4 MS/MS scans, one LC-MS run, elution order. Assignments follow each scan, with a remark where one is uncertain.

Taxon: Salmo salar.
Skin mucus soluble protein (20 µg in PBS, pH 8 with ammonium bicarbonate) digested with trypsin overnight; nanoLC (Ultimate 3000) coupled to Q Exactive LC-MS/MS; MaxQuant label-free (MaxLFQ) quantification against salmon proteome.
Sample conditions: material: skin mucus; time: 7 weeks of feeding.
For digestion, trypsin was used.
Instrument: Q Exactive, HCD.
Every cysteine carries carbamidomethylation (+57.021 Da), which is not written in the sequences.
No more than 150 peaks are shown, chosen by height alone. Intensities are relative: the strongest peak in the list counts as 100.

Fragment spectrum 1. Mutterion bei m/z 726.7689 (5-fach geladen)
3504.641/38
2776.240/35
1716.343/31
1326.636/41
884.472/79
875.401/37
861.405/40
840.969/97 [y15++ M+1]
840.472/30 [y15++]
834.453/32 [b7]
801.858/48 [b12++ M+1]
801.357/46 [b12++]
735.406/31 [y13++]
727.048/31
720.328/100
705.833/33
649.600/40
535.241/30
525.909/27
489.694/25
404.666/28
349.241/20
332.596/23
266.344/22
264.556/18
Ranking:
1. HIVDNRVHCCFYFISPLGHGLKPLDVQFMK at M+2 (0.50)
2. HIVDNRVHCCFYFISPLGHGLKPLDVQ[Deamidated]FMK at M+1 (0.05)
3. none of these (0.45)
The extra dalton could be deamidation or an isotope peak.

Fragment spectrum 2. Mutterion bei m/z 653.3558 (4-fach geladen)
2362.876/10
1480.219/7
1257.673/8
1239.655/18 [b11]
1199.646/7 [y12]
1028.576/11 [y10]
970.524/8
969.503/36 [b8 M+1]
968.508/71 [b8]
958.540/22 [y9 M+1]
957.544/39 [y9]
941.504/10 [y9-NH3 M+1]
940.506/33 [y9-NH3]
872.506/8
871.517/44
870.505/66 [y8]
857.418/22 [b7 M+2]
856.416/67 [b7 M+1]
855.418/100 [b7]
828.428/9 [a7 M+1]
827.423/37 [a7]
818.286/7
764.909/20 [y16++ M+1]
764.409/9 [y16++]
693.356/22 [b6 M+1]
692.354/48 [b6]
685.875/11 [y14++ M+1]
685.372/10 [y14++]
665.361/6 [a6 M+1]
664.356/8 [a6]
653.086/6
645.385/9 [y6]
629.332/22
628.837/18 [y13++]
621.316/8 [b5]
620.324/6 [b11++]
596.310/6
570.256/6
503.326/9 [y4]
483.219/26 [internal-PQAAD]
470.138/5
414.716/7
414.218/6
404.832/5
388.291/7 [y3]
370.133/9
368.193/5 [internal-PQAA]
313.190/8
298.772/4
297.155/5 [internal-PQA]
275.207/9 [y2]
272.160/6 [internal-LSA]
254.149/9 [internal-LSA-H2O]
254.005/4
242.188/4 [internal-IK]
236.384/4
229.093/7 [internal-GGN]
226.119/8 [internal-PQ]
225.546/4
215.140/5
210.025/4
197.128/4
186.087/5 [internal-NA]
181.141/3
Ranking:
1. MRYVAAYLLSALGGNASPQAADIKK at M+2 (0.99)
Chemical formula: C116H190N32O34S
Monoisotopic mass: 2607.3843 Da
Matched intensity: 80%
Residues whose order the peaks leave open: M1-A5, S10-A11, G14-N15, P18-Q19

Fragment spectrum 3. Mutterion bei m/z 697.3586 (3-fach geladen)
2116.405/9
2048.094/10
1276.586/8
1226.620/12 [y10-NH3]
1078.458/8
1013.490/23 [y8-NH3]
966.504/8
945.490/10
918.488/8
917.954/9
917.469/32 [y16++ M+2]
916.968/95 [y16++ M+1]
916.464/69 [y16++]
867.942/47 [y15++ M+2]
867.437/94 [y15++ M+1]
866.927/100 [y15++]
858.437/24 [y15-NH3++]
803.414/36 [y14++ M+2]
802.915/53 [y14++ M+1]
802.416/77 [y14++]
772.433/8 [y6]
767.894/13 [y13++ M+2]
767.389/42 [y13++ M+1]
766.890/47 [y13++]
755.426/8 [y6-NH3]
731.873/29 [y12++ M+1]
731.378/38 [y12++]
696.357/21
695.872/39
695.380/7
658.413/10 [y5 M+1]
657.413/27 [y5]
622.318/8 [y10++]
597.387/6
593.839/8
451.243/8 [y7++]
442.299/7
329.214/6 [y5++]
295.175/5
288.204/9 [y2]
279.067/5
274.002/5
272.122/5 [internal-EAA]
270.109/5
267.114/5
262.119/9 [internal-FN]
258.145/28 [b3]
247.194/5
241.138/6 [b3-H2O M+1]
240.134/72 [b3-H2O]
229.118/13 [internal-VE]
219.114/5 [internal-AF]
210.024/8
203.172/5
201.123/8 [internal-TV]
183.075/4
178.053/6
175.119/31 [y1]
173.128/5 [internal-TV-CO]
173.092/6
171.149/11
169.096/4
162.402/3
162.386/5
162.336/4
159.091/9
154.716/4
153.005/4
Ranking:
1. GTVVEAAAFNVEEDVNRLR at M+1 (0.99)
Chemical formula: C89H145N27O31
Monoisotopic mass: 2088.0600 Da
Matched intensity: 81%
Protein: Annexin (ANXA4, B5XEI6)
Residues whose order the peaks leave open: G1-V3, A8-F9, N10-E12, V15-R17

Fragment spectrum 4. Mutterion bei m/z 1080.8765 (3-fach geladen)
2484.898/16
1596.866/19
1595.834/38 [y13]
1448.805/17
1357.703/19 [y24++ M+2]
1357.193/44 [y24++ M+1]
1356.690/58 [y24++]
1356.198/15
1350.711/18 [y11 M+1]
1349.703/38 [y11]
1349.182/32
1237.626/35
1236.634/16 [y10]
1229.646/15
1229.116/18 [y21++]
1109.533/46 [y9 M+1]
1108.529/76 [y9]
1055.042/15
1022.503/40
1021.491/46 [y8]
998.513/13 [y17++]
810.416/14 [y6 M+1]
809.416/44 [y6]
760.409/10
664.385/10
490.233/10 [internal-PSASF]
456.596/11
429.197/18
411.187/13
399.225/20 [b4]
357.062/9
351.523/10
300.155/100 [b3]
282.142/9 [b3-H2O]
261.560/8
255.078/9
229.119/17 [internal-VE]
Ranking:
1. AVEVEPSASFLNAN[Deamidated]DVFVLKSPDAMFVWR at M+1 (0.75)
2. AVEVEPSASFLN[Deamidated]ANDVFVLKSPDAMFVWR at M+1 (0.10)
3. none of these (0.15)